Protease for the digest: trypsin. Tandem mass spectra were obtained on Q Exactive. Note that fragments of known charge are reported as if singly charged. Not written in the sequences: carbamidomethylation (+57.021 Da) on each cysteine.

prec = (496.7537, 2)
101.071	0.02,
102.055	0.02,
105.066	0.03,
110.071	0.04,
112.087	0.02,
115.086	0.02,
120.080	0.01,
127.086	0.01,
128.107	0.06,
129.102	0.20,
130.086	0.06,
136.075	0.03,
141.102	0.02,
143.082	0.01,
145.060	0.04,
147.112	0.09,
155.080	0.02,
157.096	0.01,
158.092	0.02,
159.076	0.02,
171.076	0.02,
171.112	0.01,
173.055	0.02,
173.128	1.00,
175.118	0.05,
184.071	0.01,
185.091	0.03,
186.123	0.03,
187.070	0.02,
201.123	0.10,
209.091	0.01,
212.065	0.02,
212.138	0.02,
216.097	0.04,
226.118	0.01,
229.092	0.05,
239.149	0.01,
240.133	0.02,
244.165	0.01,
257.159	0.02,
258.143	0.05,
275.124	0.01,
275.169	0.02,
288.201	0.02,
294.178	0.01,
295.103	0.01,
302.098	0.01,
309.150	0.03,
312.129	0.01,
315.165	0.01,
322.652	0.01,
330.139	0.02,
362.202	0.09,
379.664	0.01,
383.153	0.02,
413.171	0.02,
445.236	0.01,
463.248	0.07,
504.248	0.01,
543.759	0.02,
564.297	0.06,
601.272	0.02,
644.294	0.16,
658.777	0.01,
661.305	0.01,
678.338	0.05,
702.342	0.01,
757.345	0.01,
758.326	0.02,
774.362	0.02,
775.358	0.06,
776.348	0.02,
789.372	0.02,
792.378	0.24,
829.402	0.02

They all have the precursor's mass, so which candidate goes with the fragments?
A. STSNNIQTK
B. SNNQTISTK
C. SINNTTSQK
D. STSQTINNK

(C)
Number of matched b and y ions: 1 for A, 2 for B, 9 for C and 1 for D.

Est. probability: 99%
What each peak is: 147.112 (y1); 275.169 (y2); 362.202 (y3); 463.248 (y4); 564.297 (y5); 678.338 (y6); 792.378 (y7); 201.123 (b2); 315.165 (b3); 129.102 (y1-H2O); 130.086 (y1-NH3); 257.159 (y2-H2O); 258.143 (y2-NH3); 445.236 (y4-H2O); 775.358 (y7-NH3); 173.128 (a2); 216.097 (internal NT); 229.092 (internal NN); 312.129 (internal NNT-H2O); 330.139 (internal NNT); 101.071 (Imm-Q)